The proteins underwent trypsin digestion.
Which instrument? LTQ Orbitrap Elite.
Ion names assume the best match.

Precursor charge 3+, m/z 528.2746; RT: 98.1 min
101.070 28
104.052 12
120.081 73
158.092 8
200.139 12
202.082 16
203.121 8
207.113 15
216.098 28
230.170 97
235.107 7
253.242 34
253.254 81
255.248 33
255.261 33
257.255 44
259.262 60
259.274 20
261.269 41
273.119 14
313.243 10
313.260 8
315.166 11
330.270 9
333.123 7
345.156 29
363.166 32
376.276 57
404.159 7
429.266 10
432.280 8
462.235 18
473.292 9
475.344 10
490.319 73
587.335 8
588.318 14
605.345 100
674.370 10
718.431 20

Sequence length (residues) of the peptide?
A total of 12 residues.

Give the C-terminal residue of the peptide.
The residue is lysine (K).

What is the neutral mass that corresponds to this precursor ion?
A neutral mass of 1581.802 Da follows from (m/z − 1.00728) × 3.

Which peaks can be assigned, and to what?
605.345 [y3] | 230.170 [cleaved tag] | 490.319 [y2] | 120.081 [immonium F] | 376.276 [y1] | 363.166 [b3] | 345.156 [b3-H2O] | 101.070 [immonium Q] | 216.098 [internal SQ] | 718.431 [y4] | 462.235 [b4] | 202.082 [internal SN] | 207.113 [a2] | 588.318 [y3-NH3] | 273.119 [internal SNA] | 104.052 [immonium M] | 315.166 [internal SQV] | 473.292 [y2-NH3] | 587.335 [y3-H2O] | 333.123 [internal MSN] | 235.107 [b2] | 404.159 [internal MSNA]

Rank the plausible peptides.
FSQVMSNALDNK[TMT6plex]
Confidence in the match: 0.99

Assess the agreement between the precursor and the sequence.
Error -0.3 ppm vs. calculated m/z 528.2747.

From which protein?
Small ribosomal subunit protein uS13 (MGAL_10B015393, A0A8B6G0N3), residues 95 to 106.